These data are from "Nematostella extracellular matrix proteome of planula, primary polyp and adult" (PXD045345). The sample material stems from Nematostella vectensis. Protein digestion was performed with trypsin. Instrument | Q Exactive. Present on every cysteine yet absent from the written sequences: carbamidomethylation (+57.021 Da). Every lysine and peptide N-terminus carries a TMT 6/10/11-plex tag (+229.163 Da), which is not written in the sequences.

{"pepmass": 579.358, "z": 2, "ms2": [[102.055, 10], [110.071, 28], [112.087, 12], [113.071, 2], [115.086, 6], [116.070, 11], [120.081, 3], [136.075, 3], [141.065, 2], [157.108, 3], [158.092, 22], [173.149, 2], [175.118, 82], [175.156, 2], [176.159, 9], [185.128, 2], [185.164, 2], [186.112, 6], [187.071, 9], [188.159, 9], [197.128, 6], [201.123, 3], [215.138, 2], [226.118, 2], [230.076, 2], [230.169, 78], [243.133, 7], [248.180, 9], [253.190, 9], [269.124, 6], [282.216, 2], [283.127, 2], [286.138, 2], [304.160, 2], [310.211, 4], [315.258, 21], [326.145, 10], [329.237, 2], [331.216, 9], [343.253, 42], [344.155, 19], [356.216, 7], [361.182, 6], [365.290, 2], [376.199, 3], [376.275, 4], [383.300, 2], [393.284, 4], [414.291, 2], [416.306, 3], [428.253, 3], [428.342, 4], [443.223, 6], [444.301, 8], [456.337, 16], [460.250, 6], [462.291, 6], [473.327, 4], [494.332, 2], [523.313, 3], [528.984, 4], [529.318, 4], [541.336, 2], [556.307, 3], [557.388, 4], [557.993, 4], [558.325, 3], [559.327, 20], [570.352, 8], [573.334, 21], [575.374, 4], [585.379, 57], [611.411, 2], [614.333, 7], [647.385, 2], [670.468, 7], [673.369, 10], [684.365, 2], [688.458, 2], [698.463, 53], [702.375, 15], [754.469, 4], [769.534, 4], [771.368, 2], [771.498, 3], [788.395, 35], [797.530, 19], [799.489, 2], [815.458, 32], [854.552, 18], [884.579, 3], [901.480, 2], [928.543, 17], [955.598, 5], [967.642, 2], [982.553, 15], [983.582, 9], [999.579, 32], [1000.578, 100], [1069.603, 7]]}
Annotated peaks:
175.12,y1
304.16,y2
361.18,y3
460.25,y4
573.33,y5
702.38,y6
815.46,y7
343.25,b1
456.34,b2
585.38,b3
698.46,b4
797.53,b5
854.55,b6
157.11,y1-H2O
158.09,y1-NH3
344.16,y3-NH3
443.22,y4-NH3
556.31,y5-NH3
684.37,y6-H2O
315.26,a1
428.34,a2
557.39,a3
670.47,a4
769.53,a5
570.35,precursor-H2O++
187.07,int GE
215.14,int IE-CO
243.13,int IE
286.14,int VGE
356.22,int IEL
102.06,imm E
112.09,imm R-NH3
230.17,tag ion
Candidate peptides:
  LIELVGER | confident
Formula: C49[13C]4H93N12[15N]O15
Monoisotopic mass: 1156.7019 Da
Explained intensity: 54%
Cleavages seen: 7 of 7
Precursor neutral mass: 1156.701 Da